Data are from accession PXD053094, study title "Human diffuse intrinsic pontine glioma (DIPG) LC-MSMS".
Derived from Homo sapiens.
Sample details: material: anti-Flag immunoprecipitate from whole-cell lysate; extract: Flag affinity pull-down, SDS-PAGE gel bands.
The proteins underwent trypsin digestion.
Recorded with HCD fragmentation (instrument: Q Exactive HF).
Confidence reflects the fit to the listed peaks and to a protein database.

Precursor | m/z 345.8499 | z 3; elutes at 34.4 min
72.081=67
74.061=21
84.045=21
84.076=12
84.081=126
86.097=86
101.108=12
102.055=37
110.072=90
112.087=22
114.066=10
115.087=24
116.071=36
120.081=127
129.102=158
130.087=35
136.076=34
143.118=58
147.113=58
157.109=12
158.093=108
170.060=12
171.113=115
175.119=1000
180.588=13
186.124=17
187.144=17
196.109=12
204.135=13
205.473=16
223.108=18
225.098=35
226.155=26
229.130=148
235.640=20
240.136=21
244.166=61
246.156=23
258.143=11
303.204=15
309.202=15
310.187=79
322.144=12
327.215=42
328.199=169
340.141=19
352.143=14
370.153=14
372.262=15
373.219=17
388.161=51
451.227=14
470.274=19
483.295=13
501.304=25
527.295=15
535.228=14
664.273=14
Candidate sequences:
1. HSYFEKPK - firm, 99%
Molecular formula: C49H70N12O13 | Calculated monoisotopic mass: 1034.5185 Da | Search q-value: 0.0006 | Taxon: Homo sapiens | Neutral mass: 1034.528 Da | Order not fixed by the main ion series: H1-S2
Marked peaks:
147.113 y1
74.061 y1^2
244.166 y2
372.262 y3
501.304 y4
225.098 b2
388.161 b3
535.228 b4
664.273 b5
129.102 y1-H2O
130.087 y1-NH3
226.155 y2-H2O
483.295 y4-H2O
370.153 b3-H2O
84.045 Imm-E-H2O
84.081 Imm-K-NH3
101.108 Imm-K
102.055 Imm-E
110.072 Imm-H
120.081 Imm-F
136.076 Imm-Y